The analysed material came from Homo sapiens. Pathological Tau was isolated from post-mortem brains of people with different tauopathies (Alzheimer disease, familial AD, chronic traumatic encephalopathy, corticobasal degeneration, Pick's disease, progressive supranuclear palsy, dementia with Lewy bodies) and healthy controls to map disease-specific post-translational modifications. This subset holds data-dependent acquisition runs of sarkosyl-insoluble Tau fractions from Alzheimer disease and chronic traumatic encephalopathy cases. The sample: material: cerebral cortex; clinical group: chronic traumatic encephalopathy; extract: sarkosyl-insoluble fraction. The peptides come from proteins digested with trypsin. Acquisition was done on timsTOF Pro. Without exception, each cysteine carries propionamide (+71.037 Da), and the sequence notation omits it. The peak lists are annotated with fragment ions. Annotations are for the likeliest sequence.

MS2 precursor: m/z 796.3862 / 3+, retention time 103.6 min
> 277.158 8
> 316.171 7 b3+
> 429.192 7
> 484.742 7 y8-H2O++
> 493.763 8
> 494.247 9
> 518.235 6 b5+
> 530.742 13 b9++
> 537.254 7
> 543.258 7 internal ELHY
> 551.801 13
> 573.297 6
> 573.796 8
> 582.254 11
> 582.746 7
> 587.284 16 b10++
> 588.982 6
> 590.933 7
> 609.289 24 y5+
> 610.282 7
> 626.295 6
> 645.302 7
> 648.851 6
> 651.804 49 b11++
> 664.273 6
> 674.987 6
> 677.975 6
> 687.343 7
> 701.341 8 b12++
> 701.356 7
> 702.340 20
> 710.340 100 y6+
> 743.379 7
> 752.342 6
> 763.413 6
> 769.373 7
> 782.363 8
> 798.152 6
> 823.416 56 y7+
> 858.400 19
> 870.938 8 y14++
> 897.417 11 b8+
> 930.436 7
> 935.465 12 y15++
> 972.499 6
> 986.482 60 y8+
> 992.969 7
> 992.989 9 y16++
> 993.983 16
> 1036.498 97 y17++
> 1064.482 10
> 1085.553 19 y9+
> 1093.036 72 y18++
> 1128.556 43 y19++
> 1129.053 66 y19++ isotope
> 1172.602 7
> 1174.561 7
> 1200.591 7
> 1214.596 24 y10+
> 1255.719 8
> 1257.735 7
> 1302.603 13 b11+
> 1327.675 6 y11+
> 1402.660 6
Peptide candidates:
1. MAISDELHYLEVYLTDEFAK [99%]
Elemental formula: C109H163N23O35S; Calculated mass: 2386.1403 Da; Precursor error: -1.5 ppm; Matched intensity: 69%; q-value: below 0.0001; From protein: Vacuolar protein sorting-associated protein 35 (VPS35, Q96QK1); Position in protein: 68-87; Protein's organism: Homo sapiens; Peptide ends: one end was not made by the enzyme; Residues whose order the peaks leave open: L7-H8, D16-K20